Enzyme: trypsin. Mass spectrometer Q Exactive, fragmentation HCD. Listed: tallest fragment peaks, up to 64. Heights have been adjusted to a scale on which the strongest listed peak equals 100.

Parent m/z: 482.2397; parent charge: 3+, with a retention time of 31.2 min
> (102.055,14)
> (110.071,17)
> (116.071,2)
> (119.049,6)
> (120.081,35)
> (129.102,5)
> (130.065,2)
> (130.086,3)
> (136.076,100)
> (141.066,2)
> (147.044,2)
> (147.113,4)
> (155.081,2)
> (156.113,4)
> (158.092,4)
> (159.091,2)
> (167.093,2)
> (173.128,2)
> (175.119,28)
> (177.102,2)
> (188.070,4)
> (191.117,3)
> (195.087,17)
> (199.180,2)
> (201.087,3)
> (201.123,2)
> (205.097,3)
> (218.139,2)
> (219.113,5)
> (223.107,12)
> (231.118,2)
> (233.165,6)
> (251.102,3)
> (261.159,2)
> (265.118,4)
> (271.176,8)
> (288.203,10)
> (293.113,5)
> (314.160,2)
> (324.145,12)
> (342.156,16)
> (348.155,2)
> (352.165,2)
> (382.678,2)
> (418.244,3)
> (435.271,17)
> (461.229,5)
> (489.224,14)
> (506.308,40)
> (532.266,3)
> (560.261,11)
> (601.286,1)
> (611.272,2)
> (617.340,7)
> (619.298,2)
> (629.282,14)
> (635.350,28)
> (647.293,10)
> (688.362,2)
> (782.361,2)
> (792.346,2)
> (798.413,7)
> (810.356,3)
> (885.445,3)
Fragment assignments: 175.119 (y1 +R); 288.203 (y2 +I); 435.271 (y3 +F); 218.139 (y3++); 506.308 (y4 +A); 635.350 (y5 +E); 798.413 (y6 +Y); 885.445 (y7 +S); 195.087 (b2 +HG); 342.156 (b3 +F); 489.224 (b4 +F); 560.261 (b5 +A); 647.293 (b6 +S); 810.356 (b7 +Y); 158.092 (y1-NH3); 271.176 (y2-NH3); 418.244 (y3-NH3); 617.340 (y5-H2O); 629.282 (b6-H2O); 792.346 (b7-H2O); 167.093 (a2); 314.160 (a3); 461.229 (a4); 532.266 (a5); 619.298 (a6); 782.361 (a7); 177.102 (internal-GF-CO); 191.117 (internal-FA-CO); 201.087 (internal-EA); 205.097 (internal-GF); 219.113 (internal-FA); 223.107 (internal-SY-CO); 233.165 (internal-FI-CO); 251.102 (internal-SY); 261.159 (internal-FI); 265.118 (internal-YE-CO); 293.113 (internal-YE); 348.155 (internal-EAF); 352.165 (internal-GFF); 102.055 (immonium E); 110.071 (immonium H); 120.081 (immonium F); 136.076 (immonium Y)
What it could be:
#1 HGFFASYEAFIR	99%
Monoisotopic mass: 1443.6935 Da | Precursor error: +2.6 ppm | Explained intensity: 88% | Cleavages seen: 10 of 11 | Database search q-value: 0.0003 | Observed mass: 1443.697 Da | Order not fixed by the main ion series: H1-G2